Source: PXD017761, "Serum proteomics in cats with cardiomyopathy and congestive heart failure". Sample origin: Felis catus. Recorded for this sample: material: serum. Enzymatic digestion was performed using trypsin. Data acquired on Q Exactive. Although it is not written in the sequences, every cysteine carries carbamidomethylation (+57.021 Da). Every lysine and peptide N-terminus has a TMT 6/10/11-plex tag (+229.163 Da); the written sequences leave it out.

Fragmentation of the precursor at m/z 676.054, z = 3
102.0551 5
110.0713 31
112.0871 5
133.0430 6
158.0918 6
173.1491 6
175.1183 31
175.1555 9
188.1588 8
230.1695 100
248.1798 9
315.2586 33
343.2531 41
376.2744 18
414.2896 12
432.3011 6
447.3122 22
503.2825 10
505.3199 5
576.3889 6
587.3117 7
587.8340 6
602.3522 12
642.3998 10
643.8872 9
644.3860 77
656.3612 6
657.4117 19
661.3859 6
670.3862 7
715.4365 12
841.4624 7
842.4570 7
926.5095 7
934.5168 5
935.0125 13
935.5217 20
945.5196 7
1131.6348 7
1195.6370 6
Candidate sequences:
#1 LCVLHEKTPVSER [very high]
Modifications: only the fixed ones | Formula: C83[13C]8H154N22[15N]2O25S | Monoisotopic mass: 2025.1447 Da | Explained intensity: 53% | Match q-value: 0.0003 | Organism: Felis catus
Labelled peaks:
175.1183 → y1
587.3117 → y5
587.8340 → y8²⁺
656.3612 → y9²⁺
842.4570 → y12²⁺
343.2531 → b1
503.2825 → b2
602.3522 → b3
715.4365 → b4
158.0918 → y1-NH3
661.3859 → b7-NH3²⁺
315.2586 → a1
102.0551 → imm E
110.0713 → imm H
112.0871 → imm R-NH3
133.0430 → imm C(cam)
230.1695 → whole tag